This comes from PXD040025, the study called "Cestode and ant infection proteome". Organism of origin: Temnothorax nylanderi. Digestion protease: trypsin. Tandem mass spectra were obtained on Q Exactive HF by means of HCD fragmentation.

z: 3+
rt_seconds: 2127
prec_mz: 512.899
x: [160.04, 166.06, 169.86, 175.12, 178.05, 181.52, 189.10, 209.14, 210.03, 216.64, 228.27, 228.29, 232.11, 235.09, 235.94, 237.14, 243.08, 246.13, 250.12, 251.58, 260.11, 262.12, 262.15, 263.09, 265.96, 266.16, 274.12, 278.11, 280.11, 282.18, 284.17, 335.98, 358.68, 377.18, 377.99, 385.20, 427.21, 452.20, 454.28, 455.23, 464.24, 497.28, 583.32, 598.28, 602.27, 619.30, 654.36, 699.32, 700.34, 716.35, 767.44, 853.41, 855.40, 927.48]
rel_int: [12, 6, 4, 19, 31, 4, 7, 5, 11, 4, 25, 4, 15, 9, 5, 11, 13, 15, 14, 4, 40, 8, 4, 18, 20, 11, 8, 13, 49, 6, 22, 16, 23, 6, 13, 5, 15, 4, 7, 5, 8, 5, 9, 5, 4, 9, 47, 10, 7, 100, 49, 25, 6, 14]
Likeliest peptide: C[Carbamidomethyl]FNYVHPSH[Carbamidomethyl]YR, low
Observed mass: 1535.675 Da
Annotated peaks: 175.12 (y1); 280.11 (a2); 358.68 (y5++); 377.18 (int NYV); 427.21 (y6++); 602.27 (y4-NH3); 619.30 (y4); 699.32 (y5-NH3); 716.35 (y5); 853.41 (y6)